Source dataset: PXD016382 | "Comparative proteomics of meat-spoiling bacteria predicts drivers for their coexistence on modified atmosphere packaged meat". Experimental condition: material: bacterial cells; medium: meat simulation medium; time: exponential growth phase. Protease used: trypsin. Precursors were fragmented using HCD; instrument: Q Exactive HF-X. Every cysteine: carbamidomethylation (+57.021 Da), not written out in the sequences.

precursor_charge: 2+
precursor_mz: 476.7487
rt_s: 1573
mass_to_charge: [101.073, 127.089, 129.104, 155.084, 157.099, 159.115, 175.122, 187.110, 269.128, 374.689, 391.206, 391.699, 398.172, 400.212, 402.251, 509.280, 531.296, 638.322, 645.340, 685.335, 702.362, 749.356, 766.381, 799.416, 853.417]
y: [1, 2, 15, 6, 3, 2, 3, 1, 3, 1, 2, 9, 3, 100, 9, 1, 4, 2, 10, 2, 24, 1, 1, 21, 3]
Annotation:
101.073,Q immonium
129.104,y1-H2O
159.115,a2
187.110,b2
374.689,y7-H2O 2+
509.280,y5
638.322,y6
749.356,y7-NH3
766.381,y7
853.417,y8
Leading candidate: VSQESGFAK - very likely, 90%
Modifications: none
Chemical formula: C41H65N11O15
Calculated mass: 951.4662 Da
Intensity explained: 13%
Protein match: Pyruvate kinase (pyk, A0A2R8A0K1)
Organism: Carnobacterium divergens
Precursor neutral mass: 951.483 Da